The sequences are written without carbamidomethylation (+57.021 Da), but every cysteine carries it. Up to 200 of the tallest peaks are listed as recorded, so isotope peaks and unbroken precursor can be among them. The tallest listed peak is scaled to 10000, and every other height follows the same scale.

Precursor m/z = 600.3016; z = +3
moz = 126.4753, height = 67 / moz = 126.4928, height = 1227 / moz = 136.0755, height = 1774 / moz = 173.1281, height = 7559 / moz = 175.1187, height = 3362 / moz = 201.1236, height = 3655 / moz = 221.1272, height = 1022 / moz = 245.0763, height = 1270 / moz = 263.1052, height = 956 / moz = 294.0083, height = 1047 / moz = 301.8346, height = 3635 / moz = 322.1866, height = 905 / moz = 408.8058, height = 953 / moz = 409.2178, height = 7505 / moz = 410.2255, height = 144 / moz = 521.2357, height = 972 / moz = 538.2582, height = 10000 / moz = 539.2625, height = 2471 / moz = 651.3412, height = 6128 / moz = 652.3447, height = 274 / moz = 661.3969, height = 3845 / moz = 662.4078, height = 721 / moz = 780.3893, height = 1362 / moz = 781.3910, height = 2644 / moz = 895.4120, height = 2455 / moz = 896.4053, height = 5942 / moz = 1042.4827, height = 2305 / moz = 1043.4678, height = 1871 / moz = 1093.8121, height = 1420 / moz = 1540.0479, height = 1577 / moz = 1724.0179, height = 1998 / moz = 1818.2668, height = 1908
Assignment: SLLDNLTFDELESFR [very strong, 99%]
Modified residues: none
Chemical formula: C80H123N19O28
Calculated monoisotopic mass: 1797.8785 Da
Mass error: +2.5 ppm
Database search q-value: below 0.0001
Source protein: Uncharacterized protein (SMACR_03421, A0A8S8ZJ36)
Residues: 13-27
Species: Sordaria macrospora
Neutral mass: 1797.883 Da
Residues the ladder does not order: S1-L2, L3-T7
Interpreted peaks:
ion	m/z
y1	175.12
y2	322.19
y3	409.22
y4	538.26
y5	651.34
y6	780.39
y7	895.41
y8	1042.48
b2	201.12
y4-NH3	521.24
a2	173.13
internal DE	245.08
y4 M+1	539.26
y5 M+1	652.34

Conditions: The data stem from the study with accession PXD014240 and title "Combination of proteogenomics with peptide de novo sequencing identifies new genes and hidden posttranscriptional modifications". The sample is from Sordaria macrospora. Sample conditions: strain: R19027 (wild type); genotype: wild type; genome: PRJNA391581; material: mycelium; time: 7 days; medium: BMM liquid medium; method: trypsin digestion, pH 8. Proteolysis was carried out with trypsin.